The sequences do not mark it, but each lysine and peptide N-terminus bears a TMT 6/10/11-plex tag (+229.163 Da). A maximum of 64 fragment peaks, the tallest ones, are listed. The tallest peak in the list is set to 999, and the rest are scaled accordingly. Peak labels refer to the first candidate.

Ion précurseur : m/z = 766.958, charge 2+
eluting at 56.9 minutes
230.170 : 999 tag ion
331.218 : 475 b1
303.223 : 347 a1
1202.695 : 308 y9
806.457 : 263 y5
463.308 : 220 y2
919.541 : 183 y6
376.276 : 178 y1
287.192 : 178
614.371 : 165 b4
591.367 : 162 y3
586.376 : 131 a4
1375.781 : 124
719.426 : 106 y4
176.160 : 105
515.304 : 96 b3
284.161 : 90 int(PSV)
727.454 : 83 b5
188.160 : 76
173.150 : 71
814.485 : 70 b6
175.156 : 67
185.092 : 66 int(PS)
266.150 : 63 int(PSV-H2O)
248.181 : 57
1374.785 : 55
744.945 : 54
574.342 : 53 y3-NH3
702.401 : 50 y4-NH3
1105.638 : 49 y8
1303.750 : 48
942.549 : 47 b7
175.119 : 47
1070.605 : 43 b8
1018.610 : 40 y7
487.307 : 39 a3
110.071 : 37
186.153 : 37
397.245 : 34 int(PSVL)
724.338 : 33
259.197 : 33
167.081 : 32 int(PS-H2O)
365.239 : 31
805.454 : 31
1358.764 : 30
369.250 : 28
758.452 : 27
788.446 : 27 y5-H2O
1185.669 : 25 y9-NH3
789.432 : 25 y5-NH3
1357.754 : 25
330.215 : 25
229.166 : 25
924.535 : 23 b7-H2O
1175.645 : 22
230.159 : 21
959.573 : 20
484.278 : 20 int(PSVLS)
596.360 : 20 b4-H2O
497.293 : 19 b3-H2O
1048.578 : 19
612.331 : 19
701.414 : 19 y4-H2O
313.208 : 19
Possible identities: {"TPSVLSQQSK": "almost certain, 99%"}
Modifications: only the fixed ones; Chemical formula: C61[13C]8H119N15[15N]2O21; Explained intensity: 77%; Bonds covered: 9 of 9; Source protein: Bridge-like lipid transfer protein family member 3B (BLTP3B, A0JNW5); Position in protein: 441-450; Neutral mass: 1531.901 Da; Order not shown by the fragments: none

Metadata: Material from Homo sapiens was analysed. Conditions of this sample: strain: HUDEP2; material: cells; mixed conditions: wild type and HBB knockout. Proteins were subjected to digestion with trypsin. Spectra from LTQ Orbitrap, fragmentation method HCD.